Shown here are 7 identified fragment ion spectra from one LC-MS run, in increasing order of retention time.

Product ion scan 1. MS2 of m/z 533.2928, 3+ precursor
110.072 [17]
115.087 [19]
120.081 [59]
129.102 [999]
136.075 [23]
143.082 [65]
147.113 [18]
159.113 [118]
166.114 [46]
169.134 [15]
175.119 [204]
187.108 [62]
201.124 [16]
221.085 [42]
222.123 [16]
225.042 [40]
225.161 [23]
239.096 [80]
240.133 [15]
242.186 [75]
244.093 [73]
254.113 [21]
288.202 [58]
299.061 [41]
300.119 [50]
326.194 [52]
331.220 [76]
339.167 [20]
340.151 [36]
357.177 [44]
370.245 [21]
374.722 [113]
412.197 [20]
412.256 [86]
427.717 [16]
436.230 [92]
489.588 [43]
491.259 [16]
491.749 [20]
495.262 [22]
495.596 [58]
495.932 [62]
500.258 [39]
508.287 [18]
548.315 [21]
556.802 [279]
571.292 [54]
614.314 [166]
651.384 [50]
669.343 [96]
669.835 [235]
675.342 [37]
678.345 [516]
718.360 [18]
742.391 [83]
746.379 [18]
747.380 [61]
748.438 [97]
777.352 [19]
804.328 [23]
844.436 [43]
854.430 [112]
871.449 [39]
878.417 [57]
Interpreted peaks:
| m/z | ion |
|---|---|
| 678.345 | y(10)++ |
| 556.802 | y(8)++ |
| 669.835 | y(10)-NH3++ |
| 175.119 | y(1) |
| 614.314 | y(9)++ |
| 854.430 | y(6)-NH3 |
| 669.343 | y(10)-H2O++ |
| 436.230 | y(6)++ |
| 742.391 | y(11)++ |
| 331.220 | y(2) |
| 242.186 | b(2) |
| 244.093 | int(QD) |
| 495.932 | y(11)+++ 13C2 |
| 495.596 | y(11)+++ 13C |
| 571.292 | y(4)-NH3 |
| 166.114 | y(2)++ |
| 357.177 | int(QDI) |
| 871.449 | y(6) |
| 500.258 | y(7)++ |
| 225.161 | b(2)-NH3 |
| 495.262 | y(11)+++ |
| 370.245 | b(3) |
| 491.749 | y(7)-NH3++ |
| 412.197 | int(QPW) |
| 222.123 | y(3)-NH3++ |
| 427.717 | y(6)-NH3++ |
| 491.259 | y(7)-H2O++ |
Sequence: LKQDIQPWQERR selected as M+1
Assignment confidence: confident
Other contenders: n/a

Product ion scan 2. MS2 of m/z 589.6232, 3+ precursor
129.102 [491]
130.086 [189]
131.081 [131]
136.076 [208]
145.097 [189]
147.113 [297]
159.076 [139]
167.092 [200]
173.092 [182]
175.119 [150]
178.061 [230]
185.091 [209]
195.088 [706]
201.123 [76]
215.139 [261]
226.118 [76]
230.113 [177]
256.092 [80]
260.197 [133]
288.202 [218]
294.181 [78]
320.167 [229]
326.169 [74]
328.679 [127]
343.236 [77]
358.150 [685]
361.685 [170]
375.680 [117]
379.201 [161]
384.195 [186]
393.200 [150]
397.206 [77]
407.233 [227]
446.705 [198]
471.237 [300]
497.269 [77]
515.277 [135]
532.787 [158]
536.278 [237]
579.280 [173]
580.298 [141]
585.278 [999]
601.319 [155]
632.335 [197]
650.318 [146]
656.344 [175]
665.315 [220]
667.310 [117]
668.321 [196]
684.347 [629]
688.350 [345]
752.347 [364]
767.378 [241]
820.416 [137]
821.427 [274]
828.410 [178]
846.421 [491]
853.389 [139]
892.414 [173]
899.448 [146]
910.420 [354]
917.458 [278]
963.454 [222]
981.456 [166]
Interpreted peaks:
| m/z | ion |
|---|---|
| 585.278 | b(5) |
| 195.088 | b(2) |
| 358.150 | b(3) |
| 684.347 | b(6) |
| 129.102 | y(1)-H2O |
| 846.421 | y(8)-CH4SO |
| 752.347 | y(6) |
| 910.420 | y(8) |
| 688.350 | y(6)-CH4SO |
| 471.237 | b(4) |
| 147.113 | y(1) |
| 917.458 | y(9)-CH4SO |
| 767.378 | b(7)-H2O |
| 536.278 | y(4) |
| 407.233 | y(3) |
| 963.454 | y(9)-H2O |
| 665.315 | y(5) |
| 136.076 | imm Y |
| 167.092 | a(2) |
| 446.705 | y(8)-H2O++ |
| 145.097 | int(TA-CO) |
| 130.086 | y(1)-NH3 |
| 384.195 | b(7)-H2O++ |
| 173.092 | int(TA) |
| 230.113 | int(TAG) |
| 892.414 | y(8)-H2O |
| 981.456 | y(9) |
| 601.319 | y(5)-CH4SO |
| 393.200 | b(7)++ |
| 853.389 | y(7) |
| 159.076 | int(GT) |
| 260.197 | y(2) |
| 131.081 | int(GT-CO) |
| 343.236 | y(3)-CH4SO |
| 201.123 | int(VT) |
Sequence: GHYLNVTAGTSEEM[+15.9949]LK selected as M+1
Assignment confidence: confident
Other contenders: n/a

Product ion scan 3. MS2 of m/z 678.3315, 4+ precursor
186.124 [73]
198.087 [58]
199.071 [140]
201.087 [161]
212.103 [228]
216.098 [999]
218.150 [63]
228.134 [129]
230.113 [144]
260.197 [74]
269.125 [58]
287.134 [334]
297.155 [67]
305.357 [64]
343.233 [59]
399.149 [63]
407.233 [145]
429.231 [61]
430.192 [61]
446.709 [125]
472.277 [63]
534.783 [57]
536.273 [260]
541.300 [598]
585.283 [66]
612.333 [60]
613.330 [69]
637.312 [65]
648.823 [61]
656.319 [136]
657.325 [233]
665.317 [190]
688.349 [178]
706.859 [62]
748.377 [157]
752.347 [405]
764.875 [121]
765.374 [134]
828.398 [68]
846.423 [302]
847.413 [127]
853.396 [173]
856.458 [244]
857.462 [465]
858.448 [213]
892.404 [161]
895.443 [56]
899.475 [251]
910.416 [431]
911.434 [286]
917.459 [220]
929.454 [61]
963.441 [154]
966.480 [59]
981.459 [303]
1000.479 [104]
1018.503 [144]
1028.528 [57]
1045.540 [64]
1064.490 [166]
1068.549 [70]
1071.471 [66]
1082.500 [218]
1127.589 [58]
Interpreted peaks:
| m/z | ion |
|---|---|
| 216.098 | b(2) |
| 910.416 | y(8) |
| 752.347 | y(6) |
| 287.134 | b(3) |
| 981.459 | y(9) |
| 846.423 | y(8)-CH4SO |
| 536.273 | y(4) |
| 212.103 | int(TAG-H2O) |
| 917.459 | y(9)-CH4SO |
| 1082.500 | y(10) |
| 665.317 | y(5) |
| 688.349 | y(6)-CH4SO |
| 853.396 | y(7) |
| 1064.490 | y(10)-H2O |
| 892.404 | y(8)-H2O |
| 201.087 | int(AE) |
| 963.441 | y(9)-H2O |
| 407.233 | y(3) |
| 1018.503 | y(10)-CH4SO |
| 230.113 | int(TAG) |
| 199.071 | b(2)-NH3 |
| 656.319 | y(24)++++ |
| 765.374 | y(21)+++ |
| 228.134 | int(LN) |
| 446.709 | y(8)-H2O++ |
| 764.875 | b(14)++ |
| 260.197 | y(2) |
| 186.124 | int(KG) |
| 1068.549 | y(19)++ |
| 399.149 | b(4)-NH3 |
| 472.277 | y(4)-CH4SO |
| 430.192 | int(QAET) |
| 343.233 | y(3)-CH4SO |
| 198.087 | b(2)-H2O |
| 269.125 | b(3)-H2O |
Sequence: SQAETGEIKGHYLNVTAGTSEEM[+15.9949]LK selected as M+1
Assignment confidence: fairly confident
Other contenders: SQAETGEIKGHYLN[+0.9840]VTAGTSEEM[+15.9949]LK (doubtful)

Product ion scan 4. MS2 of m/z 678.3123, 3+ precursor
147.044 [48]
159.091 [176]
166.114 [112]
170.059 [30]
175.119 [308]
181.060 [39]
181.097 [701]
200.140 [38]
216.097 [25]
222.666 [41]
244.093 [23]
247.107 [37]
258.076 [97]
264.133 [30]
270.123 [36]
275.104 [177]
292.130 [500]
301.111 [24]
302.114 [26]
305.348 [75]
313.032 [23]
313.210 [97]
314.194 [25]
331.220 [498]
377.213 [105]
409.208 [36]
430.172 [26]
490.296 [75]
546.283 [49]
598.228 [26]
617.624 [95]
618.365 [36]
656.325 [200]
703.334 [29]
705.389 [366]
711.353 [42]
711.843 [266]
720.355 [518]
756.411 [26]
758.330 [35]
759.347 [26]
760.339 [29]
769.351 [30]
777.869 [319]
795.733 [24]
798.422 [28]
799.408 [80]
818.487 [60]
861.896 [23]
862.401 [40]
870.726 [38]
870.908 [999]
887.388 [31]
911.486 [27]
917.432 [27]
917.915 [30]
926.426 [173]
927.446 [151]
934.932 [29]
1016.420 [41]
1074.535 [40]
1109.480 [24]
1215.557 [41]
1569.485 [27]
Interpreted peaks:
| m/z | ion |
|---|---|
| 870.908 | y(13)++ |
| 720.355 | y(11)++ |
| 292.130 | b(2) |
| 331.220 | y(2) |
| 777.869 | y(12)++ |
| 175.119 | y(1) |
| 711.843 | y(11)-NH3++ |
| 656.325 | y(10)++ |
| 275.104 | b(2)-NH3 |
| 159.091 | imm W |
| 926.426 | y(14)-NH3++ |
| 166.114 | y(2)++ |
| 313.210 | y(2)-H2O |
| 799.408 | y(6)-NH3 |
| 546.283 | y(8)++ |
| 711.353 | y(11)-H2O++ |
| 862.401 | y(13)-NH3++ |
| 1074.535 | y(8)-NH3 |
| 769.351 | y(12)-NH3++ |
| 264.133 | a(2) |
| 934.932 | y(14)++ |
| 798.422 | y(6)-H2O |
| 430.172 | int(QWD) |
| 302.114 | int(WD) |
| 216.097 | int(DQ-CO) |
| 314.194 | y(2)-NH3 |
| 861.896 | y(13)-H2O++ |
| 244.093 | int(DQ) |
Sequence: YQWDQGYFQQEIDRR selected as M+1
Assignment confidence: confident
Other contenders: n/a

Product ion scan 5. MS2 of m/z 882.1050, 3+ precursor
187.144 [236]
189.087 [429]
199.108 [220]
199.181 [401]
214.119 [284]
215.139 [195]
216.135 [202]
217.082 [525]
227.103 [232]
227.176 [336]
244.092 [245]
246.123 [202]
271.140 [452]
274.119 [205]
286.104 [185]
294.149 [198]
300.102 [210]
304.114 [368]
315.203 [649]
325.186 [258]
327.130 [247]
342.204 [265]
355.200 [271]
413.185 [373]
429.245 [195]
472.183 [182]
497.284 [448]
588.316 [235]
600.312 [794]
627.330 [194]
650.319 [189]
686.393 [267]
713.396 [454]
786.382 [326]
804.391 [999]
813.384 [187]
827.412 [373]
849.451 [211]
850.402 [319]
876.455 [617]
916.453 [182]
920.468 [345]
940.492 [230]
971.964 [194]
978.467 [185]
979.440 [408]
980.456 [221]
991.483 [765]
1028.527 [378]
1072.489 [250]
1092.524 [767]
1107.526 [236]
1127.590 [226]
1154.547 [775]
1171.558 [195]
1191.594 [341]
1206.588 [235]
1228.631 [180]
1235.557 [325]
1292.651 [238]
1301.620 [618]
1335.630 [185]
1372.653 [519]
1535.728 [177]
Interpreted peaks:
| m/z | ion |
|---|---|
| 804.391 | b(7) |
| 600.312 | y(6) |
| 1154.547 | y(10) |
| 991.483 | y(9) |
| 315.203 | y(3) |
| 1301.620 | y(11) |
| 876.455 | y(8) |
| 217.082 | b(2) |
| 1372.653 | y(12) |
| 713.396 | y(7) |
| 189.087 | a(2) |
| 304.114 | b(3) |
| 920.468 | y(16)++ |
| 786.382 | b(7)-H2O |
| 355.200 | int(PEK) |
| 227.103 | int(PE) |
| 199.108 | int(PE-CO) |
| 274.119 | int(SW) |
| 216.135 | int(SK) |
| 246.123 | int(SW-CO) |
| 429.245 | y(4) |
| 627.330 | b(11)-H2O++ |
| 286.104 | b(3)-H2O |
| 472.183 | b(4)-H2O |
Sequence: SESWSKVPEKLAFYDYIGNNPAK selected as M+1
Assignment confidence: confident
Other contenders: n/a

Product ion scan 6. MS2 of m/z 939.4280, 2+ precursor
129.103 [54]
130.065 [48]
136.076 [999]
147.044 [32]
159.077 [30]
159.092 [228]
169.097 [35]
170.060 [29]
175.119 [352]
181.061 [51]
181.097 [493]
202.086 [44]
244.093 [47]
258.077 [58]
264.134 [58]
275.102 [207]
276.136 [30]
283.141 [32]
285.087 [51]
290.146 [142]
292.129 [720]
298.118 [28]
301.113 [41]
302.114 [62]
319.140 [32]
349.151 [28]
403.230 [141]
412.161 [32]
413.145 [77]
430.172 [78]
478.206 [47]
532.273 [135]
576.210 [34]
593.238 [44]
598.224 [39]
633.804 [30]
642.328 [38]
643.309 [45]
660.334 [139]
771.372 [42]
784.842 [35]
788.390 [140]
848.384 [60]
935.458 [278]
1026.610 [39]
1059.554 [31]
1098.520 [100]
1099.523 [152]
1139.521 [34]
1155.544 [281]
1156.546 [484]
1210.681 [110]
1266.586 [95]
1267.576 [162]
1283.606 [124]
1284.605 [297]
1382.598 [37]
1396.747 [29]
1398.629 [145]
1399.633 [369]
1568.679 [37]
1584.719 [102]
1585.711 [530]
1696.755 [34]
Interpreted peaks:
| m/z | ion |
|---|---|
| 136.076 | imm Y |
| 292.129 | b(2) |
| 1585.711 | y(12) 13C |
| 1156.546 | y(9) 13C |
| 1399.633 | y(11) 13C |
| 175.119 | y(1) |
| 1284.605 | y(10) 13C |
| 1155.544 | y(9) |
| 935.458 | y(7) |
| 159.092 | imm W |
| 275.102 | b(2)-NH3 |
| 1099.523 | y(8) 13C |
| 1398.629 | y(11) |
| 290.146 | y(2) |
| 403.230 | y(3) |
| 788.390 | y(6) |
| 660.334 | y(5) |
| 532.273 | y(4) |
| 1283.606 | y(10) |
| 1584.719 | y(12) |
| 1098.520 | y(8) |
| 1266.586 | y(10)-NH3 |
| 430.172 | int(QWD) |
| 302.114 | int(WD) |
| 264.134 | a(2) |
| 244.093 | int(DQ) |
| 478.206 | b(3) |
| 643.309 | y(5)-NH3 |
| 593.238 | b(4) |
| 301.113 | int(DQG) |
| 1568.679 | b(12)-H2O |
| 576.210 | b(4)-NH3 |
| 276.136 | int(FQ) |
| 349.151 | int(QGY) |
Sequence: YQWDQGYFQQEIDR selected as M+2
Assignment confidence: fairly confident
Other contenders: n/a

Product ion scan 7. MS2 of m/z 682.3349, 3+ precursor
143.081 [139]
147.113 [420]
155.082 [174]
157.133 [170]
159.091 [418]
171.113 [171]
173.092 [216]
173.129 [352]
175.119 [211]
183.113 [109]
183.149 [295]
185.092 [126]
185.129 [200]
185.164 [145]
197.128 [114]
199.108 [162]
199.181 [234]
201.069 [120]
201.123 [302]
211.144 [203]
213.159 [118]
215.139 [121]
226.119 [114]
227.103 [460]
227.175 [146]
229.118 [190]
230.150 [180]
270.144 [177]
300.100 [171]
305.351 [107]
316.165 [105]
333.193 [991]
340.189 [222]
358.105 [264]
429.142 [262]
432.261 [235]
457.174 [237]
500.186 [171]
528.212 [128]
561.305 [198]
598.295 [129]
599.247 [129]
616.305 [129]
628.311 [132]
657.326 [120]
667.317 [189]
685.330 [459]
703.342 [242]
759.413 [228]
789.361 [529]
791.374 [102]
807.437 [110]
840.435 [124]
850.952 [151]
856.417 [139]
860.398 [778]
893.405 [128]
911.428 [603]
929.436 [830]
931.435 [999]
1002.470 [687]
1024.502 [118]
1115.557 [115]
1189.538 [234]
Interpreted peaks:
| m/z | ion |
|---|---|
| 931.435 | y(7) |
| 333.193 | y(2) |
| 929.436 | b(8) |
| 860.398 | y(6) |
| 1002.470 | y(8) |
| 911.428 | b(8)-H2O |
| 789.361 | y(5) |
| 227.103 | int(PE) |
| 685.330 | b(6)-H2O |
| 147.113 | y(1) |
| 159.091 | imm W |
| 201.123 | int(EV-CO) |
| 358.105 | int(C[+125.0477]E) |
| 429.142 | int(AC[+125.0477]E) |
| 703.342 | b(6) |
| 457.174 | int(C[+125.0477]EV) |
| 432.261 | y(3) |
| 340.189 | int(PEL) |
| 173.092 | a(2) |
| 185.129 | int(LA) |
| 561.305 | y(4) |
| 229.118 | int(EV) |
| 230.150 | int(TK) |
| 300.100 | int(AC[+125.0477]) |
| 157.133 | int(LA-CO) |
| 199.108 | int(PE-CO) |
| 143.081 | int(AA) |
| 616.305 | b(5) |
| 598.295 | b(5)-H2O |
| 528.212 | int(AC[+125.0477]EV) |
| 185.092 | int(SP) |
| 1024.502 | b(9)-H2O |
| 1115.557 | y(9) |
| 316.165 | y(2)-NH3 |
Sequence: EATKWSPELAAAC[+125.0477]EVWK selected as M+1
Assignment confidence: confident
Other contenders: n/a

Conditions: Peptides were produced with trypsin as the protease. The instrument was Q Exactive HF, and the fragmentation method was HCD.